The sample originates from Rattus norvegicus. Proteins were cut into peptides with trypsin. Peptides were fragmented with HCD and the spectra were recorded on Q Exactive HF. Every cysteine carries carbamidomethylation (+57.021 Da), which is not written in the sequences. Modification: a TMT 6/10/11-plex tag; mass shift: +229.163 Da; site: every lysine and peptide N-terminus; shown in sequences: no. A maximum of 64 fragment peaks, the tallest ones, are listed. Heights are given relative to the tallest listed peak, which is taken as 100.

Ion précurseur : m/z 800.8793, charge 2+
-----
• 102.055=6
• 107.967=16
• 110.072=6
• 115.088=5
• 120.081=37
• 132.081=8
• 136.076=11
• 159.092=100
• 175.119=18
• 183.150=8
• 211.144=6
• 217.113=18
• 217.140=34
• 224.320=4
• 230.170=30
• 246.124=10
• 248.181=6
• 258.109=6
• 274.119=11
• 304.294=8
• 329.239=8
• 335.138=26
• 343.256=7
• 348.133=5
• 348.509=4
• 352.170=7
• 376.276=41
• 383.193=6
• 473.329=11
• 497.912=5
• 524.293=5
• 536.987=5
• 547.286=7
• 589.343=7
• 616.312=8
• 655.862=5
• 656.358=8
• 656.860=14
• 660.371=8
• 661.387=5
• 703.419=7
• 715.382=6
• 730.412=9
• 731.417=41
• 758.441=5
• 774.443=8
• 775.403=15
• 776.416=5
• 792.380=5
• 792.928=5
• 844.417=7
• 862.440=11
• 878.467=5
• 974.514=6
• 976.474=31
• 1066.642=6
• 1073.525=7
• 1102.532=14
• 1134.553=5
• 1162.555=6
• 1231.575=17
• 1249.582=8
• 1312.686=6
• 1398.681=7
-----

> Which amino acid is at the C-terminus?
That is phenylalanine (F).

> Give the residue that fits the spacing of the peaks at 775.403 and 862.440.
They sit 87.037 apart, and that matches serine (S) (residue mass 87.032).

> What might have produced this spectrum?
STELDSNWSWF
Assignment confidence: 99%
Other candidates: none in contention

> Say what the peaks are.
immonium W: 159.09
immonium F: 120.08
b7: 976.47
whole tag: 230.17
b9-18: 1231.58
b5: 775.40
b6: 862.44
b9: 1249.58
b4: 660.37
y2: 352.17
b6-18: 844.42
b3: 547.29
immonium E: 102.06
b8: 1162.56
a8: 1134.55

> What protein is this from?
ADP-ribosylation factor GTPase-activating protein 3 (Arfgap3, Q4KLN7), residues 64 to 74; it is shared, with other genes numbering 1.